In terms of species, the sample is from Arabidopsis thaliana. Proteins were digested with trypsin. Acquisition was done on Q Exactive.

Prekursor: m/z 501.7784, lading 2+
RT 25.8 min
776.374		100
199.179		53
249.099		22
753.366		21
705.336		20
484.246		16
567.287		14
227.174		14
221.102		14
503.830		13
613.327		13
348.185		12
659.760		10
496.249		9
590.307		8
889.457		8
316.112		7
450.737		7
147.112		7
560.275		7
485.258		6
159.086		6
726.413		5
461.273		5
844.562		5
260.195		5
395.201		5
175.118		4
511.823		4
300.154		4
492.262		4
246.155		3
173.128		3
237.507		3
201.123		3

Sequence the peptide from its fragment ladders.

Precursor m/z 501.7784 at 2+ works out to 1001.542 Da neutral mass.

y series (read from the C-terminus; start 19.018, water plus a proton):
y1 147.112: +128.094 = K
y3 348.185: +201.073 = a gap consistent with N + S
y4 461.273: +113.088 = L/I
y5 590.307: +129.034 = E
y6 705.336: +115.029 = D
y7 776.374: +71.038 = A
y8 889.457: +113.083 = L/I
The gap from the last y ion to the whole peptide (MH+) is 113.09, which corresponds to L/I

Putting the steps together: LLADEL[201.073]K. This is not a full sequence. Mass does not tell L from I, so L stands for either.

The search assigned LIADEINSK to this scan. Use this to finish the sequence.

The gap of 201.073 is NS, calculated 201.075.
Total: 1001.539 Da calculated, 1001.542 Da from the precursor.

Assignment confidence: near certain
Ions assigned: 776.37 y(7), 199.18 a(2), 705.34 y(6), 227.17 b(2), 348.19 y(3), 590.31 y(5), 889.46 y(8), 316.11 internal ADE, 147.11 y(1), 461.27 y(4), 300.15 internal IAD